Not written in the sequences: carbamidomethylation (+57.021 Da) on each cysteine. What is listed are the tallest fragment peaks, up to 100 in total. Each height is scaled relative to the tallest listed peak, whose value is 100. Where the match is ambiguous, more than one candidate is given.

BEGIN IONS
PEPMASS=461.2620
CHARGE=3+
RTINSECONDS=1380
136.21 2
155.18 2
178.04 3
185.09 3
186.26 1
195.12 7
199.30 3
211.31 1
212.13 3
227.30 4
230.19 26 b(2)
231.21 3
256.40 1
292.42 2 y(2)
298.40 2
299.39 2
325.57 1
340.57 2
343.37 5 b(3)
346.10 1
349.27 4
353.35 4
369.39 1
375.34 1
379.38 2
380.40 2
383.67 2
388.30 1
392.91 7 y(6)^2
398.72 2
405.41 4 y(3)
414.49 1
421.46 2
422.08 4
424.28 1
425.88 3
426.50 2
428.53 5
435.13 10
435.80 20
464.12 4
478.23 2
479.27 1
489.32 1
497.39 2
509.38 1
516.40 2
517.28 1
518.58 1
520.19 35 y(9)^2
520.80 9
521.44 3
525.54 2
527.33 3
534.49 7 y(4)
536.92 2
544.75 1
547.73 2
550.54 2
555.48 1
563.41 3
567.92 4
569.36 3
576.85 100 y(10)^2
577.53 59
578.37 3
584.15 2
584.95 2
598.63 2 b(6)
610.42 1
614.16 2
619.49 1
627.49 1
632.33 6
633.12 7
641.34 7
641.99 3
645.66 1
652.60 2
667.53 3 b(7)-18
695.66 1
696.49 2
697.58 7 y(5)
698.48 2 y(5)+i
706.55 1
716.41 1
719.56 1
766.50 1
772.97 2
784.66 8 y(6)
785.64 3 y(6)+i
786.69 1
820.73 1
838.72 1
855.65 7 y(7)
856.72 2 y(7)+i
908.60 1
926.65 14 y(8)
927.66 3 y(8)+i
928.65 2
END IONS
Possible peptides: {"TQILAASYELHK[Label:13C(6)15N(2)]": "99%"}
PTMs: a heavy SILAC label on K12 | Formula: C56[13C]6H100N14[15N]2O19 | Theoretical neutral mass: 1380.7493 Da | Precursor error: +10.8 ppm | Matched intensity: 47% | Bond coverage: 9 of 11 | Precursor neutral mass: 1380.764 Da | Order not shown by the fragments: T1-Q2, H11-K12

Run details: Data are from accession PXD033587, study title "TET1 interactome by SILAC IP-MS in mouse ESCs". The sample was prepared from Mus musculus. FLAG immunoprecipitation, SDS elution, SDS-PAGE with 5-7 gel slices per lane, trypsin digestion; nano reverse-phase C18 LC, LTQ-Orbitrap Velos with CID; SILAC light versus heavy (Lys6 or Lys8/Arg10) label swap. Conditions of this sample: material: embryonic stem cells; silac mix: empty vector IP (light) vs Tet1 FLAG IP (heavy). Digested with trypsin. Mass spectrometer: LTQ Orbitrap Velos. Fragmentation method: CID. Low-resolution MS/MS; allow 0.5 m/z on fragment masses.